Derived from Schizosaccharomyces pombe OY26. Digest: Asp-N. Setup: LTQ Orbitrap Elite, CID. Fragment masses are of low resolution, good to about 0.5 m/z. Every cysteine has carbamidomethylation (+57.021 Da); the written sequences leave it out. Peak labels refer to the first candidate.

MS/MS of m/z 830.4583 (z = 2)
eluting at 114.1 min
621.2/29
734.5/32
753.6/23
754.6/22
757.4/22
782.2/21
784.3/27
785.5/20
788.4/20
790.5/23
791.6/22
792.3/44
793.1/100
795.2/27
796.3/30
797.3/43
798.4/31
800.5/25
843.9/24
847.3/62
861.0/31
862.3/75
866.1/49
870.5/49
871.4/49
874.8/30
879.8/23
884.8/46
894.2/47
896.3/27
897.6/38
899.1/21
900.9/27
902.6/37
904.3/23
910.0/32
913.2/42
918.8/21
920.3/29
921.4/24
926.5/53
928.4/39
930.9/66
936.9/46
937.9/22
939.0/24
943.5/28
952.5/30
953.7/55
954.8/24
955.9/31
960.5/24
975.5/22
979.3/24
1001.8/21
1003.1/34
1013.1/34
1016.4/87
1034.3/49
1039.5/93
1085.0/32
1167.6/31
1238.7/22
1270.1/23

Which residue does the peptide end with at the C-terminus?
Residue: glycine (G).

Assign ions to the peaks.
621.2: y6
734.5: y7
847.3: y8
975.5: y9
926.5: b8
1039.5: b9
1167.6: b10
1238.7: b11
795.2: b7-H2O

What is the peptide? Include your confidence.
DSLKQLQLLQAFQAG
Confidence: 99%